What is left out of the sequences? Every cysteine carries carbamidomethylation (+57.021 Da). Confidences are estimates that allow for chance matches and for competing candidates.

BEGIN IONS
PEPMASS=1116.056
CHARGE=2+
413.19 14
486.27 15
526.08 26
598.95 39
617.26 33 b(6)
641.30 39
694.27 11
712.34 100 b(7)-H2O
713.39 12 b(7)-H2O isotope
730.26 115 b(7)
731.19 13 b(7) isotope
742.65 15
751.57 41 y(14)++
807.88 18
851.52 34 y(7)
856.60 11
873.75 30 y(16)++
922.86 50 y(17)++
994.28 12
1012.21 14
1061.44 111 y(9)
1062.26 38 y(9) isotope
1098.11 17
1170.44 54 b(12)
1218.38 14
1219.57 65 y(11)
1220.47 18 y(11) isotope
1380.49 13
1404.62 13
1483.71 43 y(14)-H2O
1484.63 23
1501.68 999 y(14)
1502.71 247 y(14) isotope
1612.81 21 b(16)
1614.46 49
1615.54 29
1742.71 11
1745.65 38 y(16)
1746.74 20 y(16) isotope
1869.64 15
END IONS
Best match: DASIVMIPGQGTPLTMEQSQK
Posterior probability: 99%
Elemental formula: C94H159N25O33S2
Calculated monoisotopic mass: 2230.0974 Da
Matched intensity: 84%
Backbone bonds with an ion: 8 of 20
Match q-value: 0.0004

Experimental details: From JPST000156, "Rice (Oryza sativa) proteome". Derived from Oryza sativa. Conditions of this sample: material: undifferentiated cultured cells; extract: tryptic digest. The protease here was trypsin. Measured on LTQ Orbitrap. Expect fragment mass errors of up to 0.5 m/z.